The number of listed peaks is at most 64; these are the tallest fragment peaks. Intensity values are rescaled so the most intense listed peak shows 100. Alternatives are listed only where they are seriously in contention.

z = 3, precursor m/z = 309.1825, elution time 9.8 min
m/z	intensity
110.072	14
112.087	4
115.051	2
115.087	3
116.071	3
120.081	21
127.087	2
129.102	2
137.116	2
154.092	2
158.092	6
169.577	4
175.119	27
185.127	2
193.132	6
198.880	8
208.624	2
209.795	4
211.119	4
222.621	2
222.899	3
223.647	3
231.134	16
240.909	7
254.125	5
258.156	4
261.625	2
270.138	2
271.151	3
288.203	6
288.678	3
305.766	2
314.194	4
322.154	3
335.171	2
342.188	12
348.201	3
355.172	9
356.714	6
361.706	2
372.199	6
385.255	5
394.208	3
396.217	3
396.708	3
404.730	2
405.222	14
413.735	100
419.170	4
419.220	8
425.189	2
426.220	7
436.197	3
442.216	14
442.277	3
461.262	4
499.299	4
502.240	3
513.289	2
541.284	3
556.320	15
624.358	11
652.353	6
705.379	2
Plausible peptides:
1. VNRGGGPIR | 99%
PTMs: none | Theoretical neutral mass: 924.5253 Da | Precursor error: +0.3 ppm | Protein's organism: Homo sapiens | Observed mass: 924.526 Da | Stretches of unproven order: none
Peak labels: 175.12 [y(1)]; 288.20 [y(2)]; 385.26 [y(3)]; 193.13 [y(3) 2+]; 442.28 [y(4)]; 499.30 [y(5)]; 556.32 [y(6)]; 356.71 [y(7) 2+]; 413.74 [y(8) 2+]; 541.28 [b(6)]; 158.09 [y(1)-NH3]; 348.20 [y(7)-NH3 2+]; 405.22 [y(8)-NH3 2+]; 513.29 [a(6)]; 115.05 [internal-GG]; 271.15 [internal-NR]; 112.09 [immonium R-NH3]

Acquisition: The sample material stems from Homo sapiens. Recorded for this sample: strain: HEK293; material: cells; method: SILAC labelling; fraction: 02. Proteolytic enzyme: trypsin. Peptides were fragmented with HCD.